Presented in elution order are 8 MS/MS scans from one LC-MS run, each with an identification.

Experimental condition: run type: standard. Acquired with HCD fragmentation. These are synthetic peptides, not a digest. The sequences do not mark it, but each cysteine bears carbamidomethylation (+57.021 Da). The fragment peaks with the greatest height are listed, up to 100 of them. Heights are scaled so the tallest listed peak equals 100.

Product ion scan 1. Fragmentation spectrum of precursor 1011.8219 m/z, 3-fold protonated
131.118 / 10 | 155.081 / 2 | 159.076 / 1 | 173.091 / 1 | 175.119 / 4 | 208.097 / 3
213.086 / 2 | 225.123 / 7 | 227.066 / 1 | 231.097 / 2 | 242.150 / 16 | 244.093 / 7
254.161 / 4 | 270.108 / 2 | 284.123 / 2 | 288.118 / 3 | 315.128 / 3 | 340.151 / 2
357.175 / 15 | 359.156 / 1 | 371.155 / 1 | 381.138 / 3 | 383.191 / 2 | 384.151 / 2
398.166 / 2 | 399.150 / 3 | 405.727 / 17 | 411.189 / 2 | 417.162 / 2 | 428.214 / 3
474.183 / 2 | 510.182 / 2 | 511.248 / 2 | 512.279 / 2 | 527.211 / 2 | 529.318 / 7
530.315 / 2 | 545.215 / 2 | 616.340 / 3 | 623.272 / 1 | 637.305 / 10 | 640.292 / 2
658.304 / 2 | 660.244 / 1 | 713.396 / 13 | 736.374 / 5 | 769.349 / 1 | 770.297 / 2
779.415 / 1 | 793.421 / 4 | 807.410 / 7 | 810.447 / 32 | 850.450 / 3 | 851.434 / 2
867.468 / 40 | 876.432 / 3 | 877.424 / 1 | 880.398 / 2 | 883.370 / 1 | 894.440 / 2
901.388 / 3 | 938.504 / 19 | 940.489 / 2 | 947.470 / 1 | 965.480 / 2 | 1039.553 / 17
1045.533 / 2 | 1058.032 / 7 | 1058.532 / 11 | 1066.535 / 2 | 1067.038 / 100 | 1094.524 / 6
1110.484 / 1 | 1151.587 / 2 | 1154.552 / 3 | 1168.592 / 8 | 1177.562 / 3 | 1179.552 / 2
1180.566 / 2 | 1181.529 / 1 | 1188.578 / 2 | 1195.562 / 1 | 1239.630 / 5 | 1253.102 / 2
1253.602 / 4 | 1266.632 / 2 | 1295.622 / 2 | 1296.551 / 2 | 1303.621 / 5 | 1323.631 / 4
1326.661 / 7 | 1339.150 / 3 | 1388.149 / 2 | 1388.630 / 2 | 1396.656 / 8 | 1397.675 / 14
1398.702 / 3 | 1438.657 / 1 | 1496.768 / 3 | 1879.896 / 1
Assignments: [(175.119, "y1"), (616.340, "y6"), (713.396, "y7"), (810.447, "y8"), (405.727, "y8 2+"), (867.468, "y9"), (938.504, "y10"), (1039.553, "y11"), (1168.592, "y12"), (1239.630, "y13"), (1326.661, "y14"), (1496.768, "y16"), (1879.896, "y20"), (1067.038, "y22 2+"), (1188.578, "y24 2+"), (1303.621, "y26 2+"), (1339.150, "y27 2+"), (1396.656, "y28 2+"), (242.150, "b2"), (357.175, "b3"), (428.214, "b4"), (658.304, "b6"), (901.388, "b8"), (1154.552, "b10"), (769.349, "b14 2+"), (512.279, "y5-NH3"), (793.421, "y8-NH3"), (850.450, "y9-NH3"), (1058.032, "y22-H2O 2+"), (1058.532, "y22-NH3 2+"), (1388.149, "y28-NH3 2+"), (225.123, "b2-NH3"), (340.151, "b3-NH3"), (411.189, "b4-NH3"), (511.248, "b5-H2O"), (640.292, "b6-H2O"), (883.370, "b8-H2O"), (155.081, "PG internal"), (159.076, "AS internal"), (173.091, "AT internal"), (213.086, "DP internal"), (231.097, "TE internal"), (244.093, "QD internal"), (254.161, "PR internal"), (270.108, "DAT-H2O internal"), (288.118, "DAT internal"), (315.128, "QDA internal"), (359.156, "TEQ internal"), (384.151, "PGND internal"), (417.162, "DATE internal"), (474.183, "TEQD internal"), (637.305, "PRPGND internal")]
Interpretation: LQDATEQDPRPGNDVASAETAGPPSPSGIR (99%)
Backbone bonds with an ion: 17 of 29

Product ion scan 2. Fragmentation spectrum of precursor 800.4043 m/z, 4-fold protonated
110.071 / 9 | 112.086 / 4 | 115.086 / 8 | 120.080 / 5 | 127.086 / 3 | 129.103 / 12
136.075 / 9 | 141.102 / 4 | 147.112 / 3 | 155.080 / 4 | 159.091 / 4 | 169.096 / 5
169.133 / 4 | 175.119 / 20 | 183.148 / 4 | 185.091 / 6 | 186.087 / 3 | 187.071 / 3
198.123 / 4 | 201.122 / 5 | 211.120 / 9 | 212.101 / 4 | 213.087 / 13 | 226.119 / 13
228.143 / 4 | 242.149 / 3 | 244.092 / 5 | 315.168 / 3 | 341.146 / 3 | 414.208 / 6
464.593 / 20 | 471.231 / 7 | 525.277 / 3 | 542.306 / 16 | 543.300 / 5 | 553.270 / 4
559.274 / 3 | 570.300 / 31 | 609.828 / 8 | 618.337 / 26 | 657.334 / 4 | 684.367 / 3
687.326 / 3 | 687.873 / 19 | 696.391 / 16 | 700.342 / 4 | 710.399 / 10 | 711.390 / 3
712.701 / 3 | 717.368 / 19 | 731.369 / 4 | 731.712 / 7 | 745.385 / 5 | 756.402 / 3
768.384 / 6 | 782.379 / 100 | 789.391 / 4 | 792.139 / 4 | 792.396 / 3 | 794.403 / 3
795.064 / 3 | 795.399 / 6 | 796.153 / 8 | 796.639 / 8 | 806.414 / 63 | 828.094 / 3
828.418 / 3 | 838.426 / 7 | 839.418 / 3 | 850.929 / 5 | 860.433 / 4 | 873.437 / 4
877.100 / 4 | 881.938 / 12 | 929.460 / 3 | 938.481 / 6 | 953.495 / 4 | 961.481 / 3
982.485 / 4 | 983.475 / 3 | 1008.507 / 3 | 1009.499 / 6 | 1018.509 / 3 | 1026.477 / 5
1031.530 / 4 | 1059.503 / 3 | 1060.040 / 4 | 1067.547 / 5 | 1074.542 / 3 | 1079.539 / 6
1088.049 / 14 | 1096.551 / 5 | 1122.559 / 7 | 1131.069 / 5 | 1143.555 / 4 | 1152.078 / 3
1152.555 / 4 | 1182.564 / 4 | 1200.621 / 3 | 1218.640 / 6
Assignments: [(175.119, "y1"), (717.368, "y6"), (618.337, "y11 2+"), (696.391, "y12 2+"), (464.593, "y12 3+"), (1096.551, "y20 2+"), (731.369, "y20 3+"), (806.414, "y22 3+"), (877.100, "y24 3+"), (228.143, "b2"), (414.208, "b4"), (471.231, "b5"), (570.300, "b6"), (782.379, "b8"), (982.485, "b19 2+"), (1079.539, "b21 2+"), (828.094, "b24 3+"), (860.433, "b25 3+"), (700.342, "y6-NH3"), (953.495, "y8-NH3"), (1218.640, "y11-NH3"), (609.828, "y11-NH3 2+"), (687.873, "y12-NH3 2+"), (745.385, "y13-NH3 2+"), (838.426, "y14-NH3 2+"), (881.938, "y15-NH3 2+"), (938.481, "y16-NH3 2+"), (1088.049, "y20-NH3 2+"), (1152.078, "y21-NH3 2+"), (1200.621, "y22-NH3 2+"), (211.120, "b2-NH3"), (553.270, "b6-NH3"), (542.306, "a6"), (796.153, "precursor-NH3 4+"), (141.102, "PA-CO internal"), (169.096, "PA internal"), (185.091, "PD-CO internal"), (186.087, "QG internal"), (187.071, "GE internal"), (198.123, "PQ-CO internal"), (201.122, "LS internal"), (213.087, "PD internal"), (226.119, "PQ internal"), (242.149, "QL internal"), (244.092, "GEG internal"), (341.146, "DPQ internal"), (112.086, "imm(R-NH3)"), (136.075, "imm(Y)"), (159.091, "imm(W)")]
Interpretation: ARGEGVPDPQGGGQLSWDRPPAPRPPAYNR (90%)
Backbone bonds with an ion: 12 of 29

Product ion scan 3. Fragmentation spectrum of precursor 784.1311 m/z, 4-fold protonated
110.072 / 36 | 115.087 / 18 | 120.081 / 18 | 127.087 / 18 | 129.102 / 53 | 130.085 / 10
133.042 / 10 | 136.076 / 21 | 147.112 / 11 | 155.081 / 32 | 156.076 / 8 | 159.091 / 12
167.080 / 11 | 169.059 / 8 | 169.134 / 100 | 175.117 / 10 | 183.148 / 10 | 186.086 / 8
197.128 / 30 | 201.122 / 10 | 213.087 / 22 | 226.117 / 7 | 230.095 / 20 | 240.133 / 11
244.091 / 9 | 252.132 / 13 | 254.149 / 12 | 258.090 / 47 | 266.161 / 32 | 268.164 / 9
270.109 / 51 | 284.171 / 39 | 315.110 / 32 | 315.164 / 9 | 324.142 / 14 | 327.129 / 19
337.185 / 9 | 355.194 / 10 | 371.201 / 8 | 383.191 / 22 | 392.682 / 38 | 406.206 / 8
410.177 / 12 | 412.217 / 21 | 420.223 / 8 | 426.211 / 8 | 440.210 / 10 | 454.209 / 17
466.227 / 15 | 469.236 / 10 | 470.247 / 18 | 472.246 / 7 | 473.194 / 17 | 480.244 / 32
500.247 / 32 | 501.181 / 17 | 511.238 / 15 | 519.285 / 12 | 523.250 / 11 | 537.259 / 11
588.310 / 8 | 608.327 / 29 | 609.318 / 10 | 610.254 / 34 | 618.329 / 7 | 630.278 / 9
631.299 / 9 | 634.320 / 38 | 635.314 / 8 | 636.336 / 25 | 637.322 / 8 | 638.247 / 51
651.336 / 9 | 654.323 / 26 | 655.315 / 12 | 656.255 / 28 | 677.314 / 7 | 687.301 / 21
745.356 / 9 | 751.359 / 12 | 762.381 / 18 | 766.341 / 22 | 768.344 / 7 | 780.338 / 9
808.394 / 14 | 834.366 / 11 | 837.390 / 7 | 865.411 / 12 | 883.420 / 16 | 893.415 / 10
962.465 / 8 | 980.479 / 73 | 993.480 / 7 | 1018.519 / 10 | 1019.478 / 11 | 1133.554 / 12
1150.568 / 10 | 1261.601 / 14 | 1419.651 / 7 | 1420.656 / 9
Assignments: [(147.112, "y1"), (284.171, "y2"), (470.247, "y3"), (630.278, "y4"), (687.301, "y5"), (392.682, "y6 2+"), (883.420, "y7"), (980.479, "y8"), (1150.568, "y10"), (1419.651, "y13"), (186.086, "b2"), (371.201, "b4"), (500.247, "b5"), (654.323, "b7"), (751.359, "b8"), (1018.519, "b11"), (1133.554, "b12"), (1261.601, "b13"), (631.299, "b13 2+"), (808.394, "b16 2+"), (129.102, "y1-H2O"), (130.085, "y1-NH3"), (266.161, "y2-H2O"), (169.059, "b2-NH3"), (472.246, "a5"), (252.132, "PGP internal"), (254.149, "PVG internal"), (268.164, "PGL internal"), (270.109, "GPD internal"), (315.110, "PGC internal"), (315.164, "KGE internal"), (327.129, "GPDG internal"), (383.191, "PGLD internal"), (406.206, "PGPPG internal"), (412.217, "KGEP internal"), (454.209, "PCPV internal"), (466.227, "PVGPD internal"), (480.244, "PPGLD internal"), (523.250, "PVGPDG internal"), (638.247, "PGCWH internal"), (110.072, "imm(H)"), (133.042, "imm(C(cam))"), (159.091, "imm(W)"), (1420.656, "y13 13C")]
Interpretation: GQKGEPGPPGLDQPCPVGPDGLPVPGCWHK (99%)
Backbone bonds with an ion: 19 of 29

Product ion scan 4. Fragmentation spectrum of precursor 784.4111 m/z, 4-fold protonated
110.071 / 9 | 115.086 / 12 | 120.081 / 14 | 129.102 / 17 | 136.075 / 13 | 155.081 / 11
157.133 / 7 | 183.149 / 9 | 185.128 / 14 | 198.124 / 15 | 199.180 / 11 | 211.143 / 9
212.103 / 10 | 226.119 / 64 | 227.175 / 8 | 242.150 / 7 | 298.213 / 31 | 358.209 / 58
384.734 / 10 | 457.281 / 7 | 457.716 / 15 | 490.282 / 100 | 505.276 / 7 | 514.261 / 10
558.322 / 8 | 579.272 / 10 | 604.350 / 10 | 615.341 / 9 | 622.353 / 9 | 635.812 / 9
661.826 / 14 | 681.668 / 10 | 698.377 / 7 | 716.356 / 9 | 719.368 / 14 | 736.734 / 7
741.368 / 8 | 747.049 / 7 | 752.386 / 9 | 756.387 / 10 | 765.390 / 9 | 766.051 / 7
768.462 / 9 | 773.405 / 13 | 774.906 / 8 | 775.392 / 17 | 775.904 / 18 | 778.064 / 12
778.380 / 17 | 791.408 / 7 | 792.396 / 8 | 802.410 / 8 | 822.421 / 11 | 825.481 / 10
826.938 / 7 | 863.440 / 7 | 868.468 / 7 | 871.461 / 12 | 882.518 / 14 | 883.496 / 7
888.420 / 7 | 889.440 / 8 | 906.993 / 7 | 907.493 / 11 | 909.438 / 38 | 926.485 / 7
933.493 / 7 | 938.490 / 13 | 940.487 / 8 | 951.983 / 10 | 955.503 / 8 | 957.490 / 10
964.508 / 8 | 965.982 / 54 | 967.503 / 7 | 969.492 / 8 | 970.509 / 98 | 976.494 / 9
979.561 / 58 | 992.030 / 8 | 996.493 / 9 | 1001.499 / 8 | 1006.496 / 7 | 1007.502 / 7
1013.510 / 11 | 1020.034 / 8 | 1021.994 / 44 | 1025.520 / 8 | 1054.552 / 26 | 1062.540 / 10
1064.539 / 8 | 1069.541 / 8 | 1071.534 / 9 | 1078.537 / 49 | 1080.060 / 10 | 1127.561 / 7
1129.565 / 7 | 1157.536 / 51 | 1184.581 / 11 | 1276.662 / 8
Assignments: [(358.209, "y4"), (457.281, "y5"), (558.322, "y6"), (768.462, "y8"), (384.734, "y8 2+"), (825.481, "y9"), (882.518, "y10"), (979.561, "y11"), (490.282, "y11 2+"), (1054.552, "y21 2+"), (970.509, "y28 3+"), (226.119, "b2"), (457.716, "b8 2+"), (514.261, "b9 2+"), (1021.994, "b18 2+"), (681.668, "b18 3+"), (1078.537, "b19 2+"), (719.368, "b19 3+"), (926.485, "b26 3+"), (129.102, "y1-H2O"), (1069.541, "b19-H2O 2+"), (198.124, "a2"), (155.081, "PG internal"), (183.149, "LP-CO internal"), (211.143, "LP internal"), (212.103, "PN internal"), (242.150, "QL internal"), (110.071, "imm(H)"), (136.075, "imm(Y)")]
Interpretation: PQPPNWGHLPDQLRGDAYIPGGPLTVPGGK (90%)
Backbone bonds with an ion: 11 of 29

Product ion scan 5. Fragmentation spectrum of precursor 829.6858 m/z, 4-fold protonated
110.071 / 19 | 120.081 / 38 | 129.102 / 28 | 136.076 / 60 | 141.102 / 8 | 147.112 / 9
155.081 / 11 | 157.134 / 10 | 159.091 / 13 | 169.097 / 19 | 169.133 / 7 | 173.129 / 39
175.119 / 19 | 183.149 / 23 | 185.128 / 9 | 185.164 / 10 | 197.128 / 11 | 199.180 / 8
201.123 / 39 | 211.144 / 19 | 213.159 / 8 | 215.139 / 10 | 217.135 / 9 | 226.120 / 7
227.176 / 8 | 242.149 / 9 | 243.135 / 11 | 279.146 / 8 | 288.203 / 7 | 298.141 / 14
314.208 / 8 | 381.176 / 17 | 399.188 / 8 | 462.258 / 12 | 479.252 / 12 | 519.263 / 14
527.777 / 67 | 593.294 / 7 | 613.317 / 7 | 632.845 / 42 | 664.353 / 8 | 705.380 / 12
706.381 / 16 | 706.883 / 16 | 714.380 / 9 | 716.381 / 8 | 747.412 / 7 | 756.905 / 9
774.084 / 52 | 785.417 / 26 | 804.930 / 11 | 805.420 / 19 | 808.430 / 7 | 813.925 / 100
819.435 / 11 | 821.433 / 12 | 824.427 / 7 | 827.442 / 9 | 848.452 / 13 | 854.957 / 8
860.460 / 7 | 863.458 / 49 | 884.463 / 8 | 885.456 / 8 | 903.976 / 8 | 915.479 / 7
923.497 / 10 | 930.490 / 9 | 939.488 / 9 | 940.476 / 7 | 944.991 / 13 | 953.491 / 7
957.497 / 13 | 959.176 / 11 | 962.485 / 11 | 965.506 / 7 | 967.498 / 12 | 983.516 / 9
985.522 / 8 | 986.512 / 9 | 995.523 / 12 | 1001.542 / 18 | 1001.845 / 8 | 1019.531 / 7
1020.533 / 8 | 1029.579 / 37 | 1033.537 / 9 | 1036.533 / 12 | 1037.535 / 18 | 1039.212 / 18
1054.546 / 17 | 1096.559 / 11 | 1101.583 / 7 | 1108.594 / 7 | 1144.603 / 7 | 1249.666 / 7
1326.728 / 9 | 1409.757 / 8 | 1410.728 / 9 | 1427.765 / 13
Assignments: [(175.119, "y1"), (462.258, "y3"), (957.497, "y8"), (479.252, "y8 2+"), (1054.546, "y9"), (527.777, "y9 2+"), (632.845, "y11 2+"), (706.381, "y12 2+"), (756.905, "y13 2+"), (785.417, "y14 2+"), (813.925, "y15 2+"), (863.458, "y16 2+"), (944.991, "y17 2+"), (995.523, "y18 2+"), (939.488, "y25 3+"), (1039.212, "y28 3+"), (201.123, "b2"), (314.208, "b3"), (819.435, "b7"), (1029.579, "b9"), (1427.765, "b13"), (714.380, "b13 2+"), (940.476, "y8-NH3"), (1036.533, "y9-H2O"), (519.263, "y9-NH3 2+"), (805.420, "y15-NH3 2+"), (986.512, "y18-H2O 2+"), (1409.757, "b13-H2O"), (1410.728, "b13-NH3"), (705.380, "b13-H2O 2+"), (173.129, "a2"), (141.102, "PA-CO internal"), (169.097, "PA internal"), (169.133, "PV-CO internal"), (183.149, "PI-CO internal"), (197.128, "PV internal"), (199.180, "IL-CO internal"), (211.144, "PI internal"), (215.139, "LE-CO internal"), (227.176, "IL internal"), (243.135, "LE internal"), (298.141, "PAE internal"), (399.188, "PAET internal"), (593.294, "PPPVSD internal"), (120.081, "imm(F)"), (136.076, "imm(Y)"), (706.883, "y12 2+ 13C")]
Interpretation: SILEGYRPIPAETYVGGTFPLPPPVSDRMR (99%)
Backbone bonds with an ion: 17 of 29

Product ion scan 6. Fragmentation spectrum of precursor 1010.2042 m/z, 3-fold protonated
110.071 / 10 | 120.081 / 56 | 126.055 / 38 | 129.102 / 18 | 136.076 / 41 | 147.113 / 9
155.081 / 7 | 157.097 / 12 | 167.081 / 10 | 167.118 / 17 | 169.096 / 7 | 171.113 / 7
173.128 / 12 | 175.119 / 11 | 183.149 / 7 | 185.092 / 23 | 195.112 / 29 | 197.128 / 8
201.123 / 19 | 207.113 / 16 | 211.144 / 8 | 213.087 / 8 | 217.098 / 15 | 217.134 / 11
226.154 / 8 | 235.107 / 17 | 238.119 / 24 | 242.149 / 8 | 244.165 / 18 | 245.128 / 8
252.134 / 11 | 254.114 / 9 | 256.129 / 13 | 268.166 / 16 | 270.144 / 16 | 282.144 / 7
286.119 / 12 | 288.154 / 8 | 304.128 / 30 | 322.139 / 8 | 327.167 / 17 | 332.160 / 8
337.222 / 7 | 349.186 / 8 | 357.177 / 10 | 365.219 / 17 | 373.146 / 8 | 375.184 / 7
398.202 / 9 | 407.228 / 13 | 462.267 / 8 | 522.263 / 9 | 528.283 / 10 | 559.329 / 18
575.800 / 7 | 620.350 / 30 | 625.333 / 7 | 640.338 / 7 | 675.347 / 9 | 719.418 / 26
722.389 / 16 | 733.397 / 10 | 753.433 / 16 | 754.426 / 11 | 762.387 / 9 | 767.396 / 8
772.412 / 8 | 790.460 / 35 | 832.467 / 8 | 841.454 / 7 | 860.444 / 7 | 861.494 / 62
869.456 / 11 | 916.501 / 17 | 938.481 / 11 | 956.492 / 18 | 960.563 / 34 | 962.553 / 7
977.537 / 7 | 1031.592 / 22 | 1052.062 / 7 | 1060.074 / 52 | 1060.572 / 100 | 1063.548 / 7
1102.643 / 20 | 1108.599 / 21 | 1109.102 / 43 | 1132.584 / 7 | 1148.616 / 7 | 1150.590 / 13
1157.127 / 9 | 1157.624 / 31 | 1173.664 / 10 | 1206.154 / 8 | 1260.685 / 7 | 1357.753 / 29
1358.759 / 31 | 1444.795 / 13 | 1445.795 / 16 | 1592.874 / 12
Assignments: [(147.113, "y1"), (244.165, "y2"), (407.228, "y3"), (620.350, "y5"), (719.418, "y6"), (790.460, "y7"), (861.494, "y8"), (960.563, "y9"), (1031.592, "y10"), (1102.643, "y11"), (1173.664, "y12"), (1260.685, "y13"), (1357.753, "y14"), (1444.795, "y15"), (1060.074, "y21 2+"), (1108.599, "y22 2+"), (1157.127, "y23 2+"), (235.107, "b2"), (322.139, "b3"), (522.263, "b5"), (129.102, "y1-H2O"), (226.154, "y2-H2O"), (869.456, "y17-NH3 2+"), (1148.616, "y23-NH3 2+"), (217.098, "b2-H2O"), (304.128, "b3-H2O"), (207.113, "a2"), (238.119, "PSA-H2O internal"), (242.149, "AAV internal"), (252.134, "PPG internal"), (256.129, "PSA internal"), (268.166, "PGL internal"), (270.144, "SSL-H2O internal"), (282.144, "SPP internal"), (288.154, "SSL internal"), (327.167, "PSAA internal"), (332.160, "FSP internal"), (349.186, "PPPG internal"), (365.219, "PPGL internal"), (398.202, "PSAAA internal"), (462.267, "PPPGL internal"), (528.283, "PPGLY internal"), (625.333, "PPPGLY internal"), (675.347, "PPGLYF internal"), (120.081, "imm(F)"), (136.076, "imm(Y)"), (1060.572, "y21 2+ 13C"), (1109.102, "y22 2+ 13C"), (1358.759, "y14 13C"), (1445.795, "y15 13C")]
Interpretation: FSSLSPPPPPPGLYFSPSAAAVAAVGRYPK (99%)
Backbone bonds with an ion: 20 of 29

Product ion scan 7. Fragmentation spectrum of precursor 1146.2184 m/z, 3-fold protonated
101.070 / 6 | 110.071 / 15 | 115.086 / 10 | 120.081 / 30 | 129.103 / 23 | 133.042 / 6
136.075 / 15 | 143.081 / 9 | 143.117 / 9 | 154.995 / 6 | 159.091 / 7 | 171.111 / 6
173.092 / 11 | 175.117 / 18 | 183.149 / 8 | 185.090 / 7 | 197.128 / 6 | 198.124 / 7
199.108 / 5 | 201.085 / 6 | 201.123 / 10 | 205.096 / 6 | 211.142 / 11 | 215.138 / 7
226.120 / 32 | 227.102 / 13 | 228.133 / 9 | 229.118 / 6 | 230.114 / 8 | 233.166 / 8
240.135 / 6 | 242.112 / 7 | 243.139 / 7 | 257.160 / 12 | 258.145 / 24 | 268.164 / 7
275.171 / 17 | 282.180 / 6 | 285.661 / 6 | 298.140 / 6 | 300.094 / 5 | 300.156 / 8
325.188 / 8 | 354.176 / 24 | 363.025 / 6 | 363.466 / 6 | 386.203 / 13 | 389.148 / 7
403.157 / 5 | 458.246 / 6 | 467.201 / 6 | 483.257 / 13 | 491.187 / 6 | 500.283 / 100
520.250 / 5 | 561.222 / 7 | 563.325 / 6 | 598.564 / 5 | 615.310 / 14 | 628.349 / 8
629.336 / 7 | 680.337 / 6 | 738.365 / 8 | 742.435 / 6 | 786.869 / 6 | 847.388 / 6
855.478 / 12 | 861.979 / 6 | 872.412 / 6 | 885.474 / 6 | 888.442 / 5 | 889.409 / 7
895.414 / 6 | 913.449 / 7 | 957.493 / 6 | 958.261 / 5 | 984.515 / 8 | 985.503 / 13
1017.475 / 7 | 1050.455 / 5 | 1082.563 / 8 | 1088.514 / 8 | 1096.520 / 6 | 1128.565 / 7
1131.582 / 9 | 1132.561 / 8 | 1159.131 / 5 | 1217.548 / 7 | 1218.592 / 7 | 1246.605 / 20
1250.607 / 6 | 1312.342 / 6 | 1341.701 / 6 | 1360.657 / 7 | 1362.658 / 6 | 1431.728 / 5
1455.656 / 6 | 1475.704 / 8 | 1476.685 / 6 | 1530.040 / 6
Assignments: [(275.171, "y2"), (500.283, "y4"), (615.310, "y5"), (1017.475, "y8"), (1088.514, "y9"), (1217.548, "y10"), (143.081, "b2"), (230.114, "b3"), (628.349, "b6"), (855.478, "b8"), (984.515, "b9"), (1131.582, "b10"), (1246.605, "b11"), (1360.657, "b12"), (129.103, "y1-H2O"), (257.160, "y2-H2O"), (258.145, "y2-NH3"), (386.203, "y3-NH3"), (483.257, "y4-NH3"), (325.188, "b4-H2O"), (115.086, "a2"), (354.176, "PQQ internal"), (389.148, "CLD internal"), (491.187, "FDNN internal"), (101.070, "imm(Q)"), (120.081, "imm(F)"), (133.042, "imm(C(cam))")]
Interpretation: AASIERLNEFDNNLFGISDLEAECLDPQQK (90%)
Backbone bonds with an ion: 14 of 29

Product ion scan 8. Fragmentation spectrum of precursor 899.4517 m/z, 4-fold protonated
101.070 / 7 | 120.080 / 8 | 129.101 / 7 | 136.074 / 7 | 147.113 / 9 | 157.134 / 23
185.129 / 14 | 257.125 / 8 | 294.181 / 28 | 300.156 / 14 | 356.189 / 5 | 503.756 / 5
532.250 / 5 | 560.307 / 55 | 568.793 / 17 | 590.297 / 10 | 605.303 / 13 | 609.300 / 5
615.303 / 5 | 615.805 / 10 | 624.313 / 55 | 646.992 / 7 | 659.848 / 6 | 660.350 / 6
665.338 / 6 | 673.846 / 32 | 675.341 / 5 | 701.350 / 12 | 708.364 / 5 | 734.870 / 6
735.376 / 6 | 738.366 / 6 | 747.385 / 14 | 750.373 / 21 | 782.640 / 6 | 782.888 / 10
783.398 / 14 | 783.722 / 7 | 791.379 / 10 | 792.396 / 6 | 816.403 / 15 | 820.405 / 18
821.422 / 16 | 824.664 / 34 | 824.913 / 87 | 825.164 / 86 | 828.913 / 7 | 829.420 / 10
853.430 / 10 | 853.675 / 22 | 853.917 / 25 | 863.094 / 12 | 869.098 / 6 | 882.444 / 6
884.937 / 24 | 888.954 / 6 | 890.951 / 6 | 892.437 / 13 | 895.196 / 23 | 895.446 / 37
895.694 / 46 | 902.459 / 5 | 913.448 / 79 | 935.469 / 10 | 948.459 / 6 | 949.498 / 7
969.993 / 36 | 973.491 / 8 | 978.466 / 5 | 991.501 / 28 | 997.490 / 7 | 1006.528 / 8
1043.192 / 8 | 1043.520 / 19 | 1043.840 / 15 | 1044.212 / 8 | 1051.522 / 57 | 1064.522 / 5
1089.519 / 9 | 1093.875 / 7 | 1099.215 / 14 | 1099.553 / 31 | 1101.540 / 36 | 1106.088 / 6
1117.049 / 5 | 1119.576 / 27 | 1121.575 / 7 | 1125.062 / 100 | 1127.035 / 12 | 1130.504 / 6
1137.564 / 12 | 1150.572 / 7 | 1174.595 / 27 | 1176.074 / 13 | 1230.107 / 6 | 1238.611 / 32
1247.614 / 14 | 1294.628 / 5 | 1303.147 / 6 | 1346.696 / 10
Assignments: [(147.113, "y1"), (294.181, "y2"), (708.364, "y5"), (949.498, "y7"), (1006.528, "y8"), (560.307, "y9 2+"), (734.870, "y12 2+"), (816.403, "y13 2+"), (884.937, "y14 2+"), (590.297, "y14 3+"), (913.448, "y15 2+"), (609.300, "y15 3+"), (969.993, "y16 2+"), (646.992, "y16 3+"), (1051.522, "y17 2+"), (701.350, "y17 3+"), (1125.062, "y18 2+"), (750.373, "y18 3+"), (1174.595, "y19 2+"), (783.398, "y19 3+"), (935.469, "y23 3+"), (997.490, "y24 3+"), (1043.192, "y25 3+"), (1099.215, "y27 3+"), (824.664, "y27 4+"), (1137.564, "y28 3+"), (185.129, "b2"), (300.156, "b3"), (605.303, "b6"), (791.379, "b7"), (892.437, "b8"), (991.501, "b9"), (1119.576, "b10"), (1247.614, "b11"), (624.313, "b11 2+"), (1346.696, "b12"), (673.846, "b12 2+"), (747.385, "b13 2+"), (828.913, "b14 2+"), (1238.611, "b21 2+"), (129.101, "y1-H2O"), (1230.107, "y20-NH3 2+"), (973.491, "b9-H2O"), (1101.540, "b10-H2O"), (615.303, "b11-H2O 2+"), (615.805, "b11-NH3 2+"), (665.338, "b12-NH3 2+"), (738.366, "b13-H2O 2+"), (820.405, "b14-NH3 2+"), (157.134, "a2"), (895.196, "precursor-NH3 4+"), (257.125, "QQ internal"), (101.070, "imm(Q)"), (120.080, "imm(F)"), (136.074, "imm(Y)"), (735.376, "y12 2+ 13C"), (824.913, "y27 4+ 13C"), (825.164, "y27 4+ 13C2"), (829.420, "b14 2+ 13C"), (895.446, "precursor-NH3 4+ 13C"), (895.694, "precursor-NH3 4+ 13C2"), (1043.520, "y25 3+ 13C"), (1099.553, "y27 3+ 13C")]
Interpretation: ALDPAHWTVQQVFYLGHYYADLGQLEREFK (99%)
Backbone bonds with an ion: 22 of 29